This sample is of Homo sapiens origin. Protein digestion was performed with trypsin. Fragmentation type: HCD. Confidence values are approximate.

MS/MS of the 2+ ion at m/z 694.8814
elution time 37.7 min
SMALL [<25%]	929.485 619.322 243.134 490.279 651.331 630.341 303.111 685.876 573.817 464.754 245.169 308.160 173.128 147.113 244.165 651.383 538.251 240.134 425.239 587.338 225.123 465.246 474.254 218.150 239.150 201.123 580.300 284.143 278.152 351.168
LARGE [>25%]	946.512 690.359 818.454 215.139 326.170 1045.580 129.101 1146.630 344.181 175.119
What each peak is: 175.12 -> y1; 490.28 -> y4; 619.32 -> y5; 690.36 -> y6; 818.45 -> y7; 946.51 -> y8; 1045.58 -> y9; 1146.63 -> y10; 573.82 -> y10++; 243.13 -> b2; 344.18 -> b3; 929.49 -> y8-NH3; 464.75 -> y8-H2O++; 465.25 -> y8-NH3++; 225.12 -> b2-H2O; 326.17 -> b3-H2O; 425.24 -> b4-H2O; 215.14 -> a2; 685.88 -> precursor-H2O++; 173.13 -> internal TV-CO; 201.12 -> internal TV
Sequence: ELTVQKAEALMR
Probability correct: 99%
Modifications: none | Molecular formula: C59H105N17O19S | Precursor mass error: -0.8 ppm | Source protein: Protein cholesin (CHLSN, Q9BRJ6) | Protein positions: 157-168 | Species: Homo sapiens | Observed mass: 1387.748 Da | Residues whose order the peaks leave open: E1-L2, A9-M11